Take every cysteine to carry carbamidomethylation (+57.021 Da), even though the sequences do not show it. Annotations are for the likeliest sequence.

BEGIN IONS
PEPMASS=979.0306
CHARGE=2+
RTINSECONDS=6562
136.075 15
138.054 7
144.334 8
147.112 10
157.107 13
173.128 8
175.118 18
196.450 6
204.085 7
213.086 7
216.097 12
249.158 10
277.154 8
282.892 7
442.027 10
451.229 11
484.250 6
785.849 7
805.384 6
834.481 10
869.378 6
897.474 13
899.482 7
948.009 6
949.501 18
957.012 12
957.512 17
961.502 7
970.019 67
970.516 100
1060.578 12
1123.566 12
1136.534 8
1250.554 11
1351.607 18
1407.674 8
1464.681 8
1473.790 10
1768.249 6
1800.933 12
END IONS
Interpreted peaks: 157.107 y1-H2O, 175.118 y1, 484.250 b4, 834.481 y8, 897.474 b8, 970.019 precursor-H2O^2+, 970.516 precursor-NH3^2+, 1060.578 y10, 1123.566 b10, 1473.790 y14, 1800.933 y17
ID: RPTELVSNPEFILGGATR (confidence 0.90)
PTMs: none
Monoisotopic mass: 1956.0429 Da
Precursor error: +1.9 ppm
Bonds covered: 5 of 17

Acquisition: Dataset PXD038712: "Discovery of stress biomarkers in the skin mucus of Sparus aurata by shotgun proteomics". The sample analysed here came from Sparus aurata. Sample conditions: material: skin mucus; treatment: hypoxia. The peptides result from digestion with trypsin. Instrument = Q Exactive.